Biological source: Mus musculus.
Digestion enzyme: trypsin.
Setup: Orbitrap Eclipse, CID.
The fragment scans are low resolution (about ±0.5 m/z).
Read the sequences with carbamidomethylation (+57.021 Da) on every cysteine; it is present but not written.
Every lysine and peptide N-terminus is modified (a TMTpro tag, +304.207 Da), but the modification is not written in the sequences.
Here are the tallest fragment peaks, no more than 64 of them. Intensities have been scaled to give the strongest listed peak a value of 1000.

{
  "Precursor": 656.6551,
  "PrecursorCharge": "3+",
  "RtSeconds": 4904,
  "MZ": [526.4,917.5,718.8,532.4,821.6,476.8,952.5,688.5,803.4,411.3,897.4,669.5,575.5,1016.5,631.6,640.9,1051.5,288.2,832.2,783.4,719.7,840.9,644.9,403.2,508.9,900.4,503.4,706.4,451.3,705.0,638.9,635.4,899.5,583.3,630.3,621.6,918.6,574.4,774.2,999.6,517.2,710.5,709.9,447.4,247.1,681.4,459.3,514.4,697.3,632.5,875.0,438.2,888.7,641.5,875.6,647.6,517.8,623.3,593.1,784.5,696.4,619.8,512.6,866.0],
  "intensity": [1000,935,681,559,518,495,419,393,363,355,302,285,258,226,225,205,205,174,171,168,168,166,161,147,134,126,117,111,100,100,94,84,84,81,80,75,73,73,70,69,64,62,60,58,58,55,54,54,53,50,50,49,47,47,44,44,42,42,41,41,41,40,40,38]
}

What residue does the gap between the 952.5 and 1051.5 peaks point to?
The spacing of 99.0 matches valine (V), whose residue mass is 99.1.

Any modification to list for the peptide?
None.

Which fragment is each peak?
y2+ +LR = 288.2, y3+ +D = 403.2, y4+ +E = 532.4, y6+ +GV = 688.5, y7+ +D = 803.4, y8+ +N = 917.5, y8++ = 459.3, y9+ +V = 1016.5, y9++ = 508.9, y12++ +MDM = 697.3, b2+ +AA = 447.4, b3+ +Q = 575.5, b4+ +M = 706.4, b5+ +D = 821.6, b5++ = 411.3, b6+ +M = 952.5, b6++ = 476.8, b7+ +V = 1051.5, b7++ = 526.4, b8++ +N = 583.3, b9++ +D = 640.9, b10++ +G = 669.5, b11++ +V = 718.8, b12++ +E = 783.4, b13++ +D = 840.9, b14++ +L = 897.4, y4-H2O+ = 514.4, y8-H2O+ = 899.5, y8-NH3+ = 900.4, y9-NH3+ = 999.6, b11-H2O++ = 709.9, b13-H2O++ = 832.2, y8+ isotope = 918.6

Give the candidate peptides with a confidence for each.
AAQMDMVNDGVEDLR, 99%

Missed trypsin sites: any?
Missed sites: 0.

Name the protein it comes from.
Glutathione S-transferase P 1 (Gstp1, P19157), residues 87 to 101.